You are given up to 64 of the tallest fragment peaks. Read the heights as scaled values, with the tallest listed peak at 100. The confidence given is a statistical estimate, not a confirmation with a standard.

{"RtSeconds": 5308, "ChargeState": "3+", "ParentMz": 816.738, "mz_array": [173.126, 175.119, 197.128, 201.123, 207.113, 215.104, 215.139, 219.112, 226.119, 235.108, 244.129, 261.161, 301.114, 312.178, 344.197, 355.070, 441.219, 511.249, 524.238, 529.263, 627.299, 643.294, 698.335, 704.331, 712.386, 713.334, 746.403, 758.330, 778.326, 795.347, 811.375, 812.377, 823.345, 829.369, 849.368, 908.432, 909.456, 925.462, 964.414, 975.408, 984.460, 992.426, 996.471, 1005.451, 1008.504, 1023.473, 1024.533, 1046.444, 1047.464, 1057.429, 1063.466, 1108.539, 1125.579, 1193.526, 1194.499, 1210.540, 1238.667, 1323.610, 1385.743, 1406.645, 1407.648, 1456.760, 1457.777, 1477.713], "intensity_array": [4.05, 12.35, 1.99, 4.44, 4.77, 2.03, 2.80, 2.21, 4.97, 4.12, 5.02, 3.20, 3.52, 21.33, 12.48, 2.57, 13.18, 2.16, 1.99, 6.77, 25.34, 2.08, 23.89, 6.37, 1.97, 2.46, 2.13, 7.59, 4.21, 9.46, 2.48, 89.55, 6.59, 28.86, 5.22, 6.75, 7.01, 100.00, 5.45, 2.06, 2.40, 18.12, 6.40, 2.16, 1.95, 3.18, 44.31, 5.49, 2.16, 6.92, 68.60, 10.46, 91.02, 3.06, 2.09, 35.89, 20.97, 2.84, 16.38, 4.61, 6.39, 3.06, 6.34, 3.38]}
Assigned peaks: [(175.119, "y_1"), (312.178, "y_2"), (441.219, "y_3"), (627.299, "y_4"), (698.335, "y_5"), (812.377, "y_6"), (925.462, "y_7"), (1024.533, "y_8"), (1125.579, "y_9"), (1238.667, "y_10"), (1385.743, "y_11"), (1456.760, "y_12"), (215.104, "b_2"), (529.263, "b_5"), (758.330, "b_7"), (829.369, "b_8"), (992.426, "b_9"), (1063.466, "b_10"), (1210.540, "b_11"), (1323.610, "b_12"), (795.347, "y_6-NH3"), (908.432, "y_7-NH3"), (1108.539, "y_9-NH3"), (511.249, "b_5-H2O"), (975.408, "b_9-NH3"), (1046.444, "b_10-NH3"), (1406.645, "b_13-H2O"), (1407.648, "b_13-NH3"), (704.331, "b_13-NH3++"), (197.128, "internal LT-H2O"), (201.123, "internal TV"), (207.113, "internal AY-CO"), (215.139, "internal LT"), (219.112, "internal AF"), (235.108, "internal AY"), (244.129, "internal DK"), (261.161, "internal FL"), (301.114, "internal AND")]
Suggested sequence: VDDKANDAYAFLTVLNAWEHR, probability 99%
Chemical formula: C110H162N30O34
Calculated mass: 2447.1870 Da
Bond coverage: 16 of 20
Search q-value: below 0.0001
Taxon: Sordaria macrospora

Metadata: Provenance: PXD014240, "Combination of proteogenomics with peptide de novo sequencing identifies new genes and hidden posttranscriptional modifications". Organism of origin: Sordaria macrospora. Sample details: strain: R19027 (wild type); genotype: wild type; genome: PRJNA391581; material: mycelium; time: 7 days; medium: BMM liquid medium; method: trypsin digestion, pH 8. Protease used: trypsin.